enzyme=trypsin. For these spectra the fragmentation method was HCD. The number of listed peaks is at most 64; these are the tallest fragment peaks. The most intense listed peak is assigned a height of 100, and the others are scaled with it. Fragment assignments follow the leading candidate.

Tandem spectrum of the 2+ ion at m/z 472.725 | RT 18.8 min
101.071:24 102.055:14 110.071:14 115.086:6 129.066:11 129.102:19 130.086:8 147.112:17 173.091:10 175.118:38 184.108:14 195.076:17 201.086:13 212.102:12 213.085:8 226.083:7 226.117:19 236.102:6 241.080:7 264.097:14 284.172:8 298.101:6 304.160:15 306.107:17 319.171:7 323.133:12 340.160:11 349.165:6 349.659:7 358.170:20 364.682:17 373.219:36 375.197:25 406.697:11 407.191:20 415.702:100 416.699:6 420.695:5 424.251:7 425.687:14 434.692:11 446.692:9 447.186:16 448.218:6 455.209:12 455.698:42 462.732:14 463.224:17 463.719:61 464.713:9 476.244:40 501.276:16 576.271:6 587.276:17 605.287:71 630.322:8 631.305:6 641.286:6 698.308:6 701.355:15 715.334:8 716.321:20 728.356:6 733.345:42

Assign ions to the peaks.
y1 175.12
y2 304.16
y3 375.20
y4 476.24
y5 605.29
y6 733.35
y7 2+ 415.70
b2 212.10
b3 340.16
b6 641.29
y3-NH3 358.17
y5-H2O 587.28
y6-H2O 715.33
y6-NH3 716.32
y7-H2O 2+ 406.70
y7-NH3 2+ 407.19
b2-NH3 195.08
b3-NH3 323.13
a2 184.11
prec-H2O 2+ 463.72
internal-TA 173.09
internal-AE 201.09
internal-PQ 226.12
imm Q 101.07
imm E 102.06

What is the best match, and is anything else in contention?
NPQETAER (almost certain, 99%)

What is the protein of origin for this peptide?
Probable arginine--tRNA ligase, mitochondrial (RARS2, Q5T160), residues 419 to 426.

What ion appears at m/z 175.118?
Ion: y1. m/z: 175.118. Corresponds to the last residue (R), charge 1+.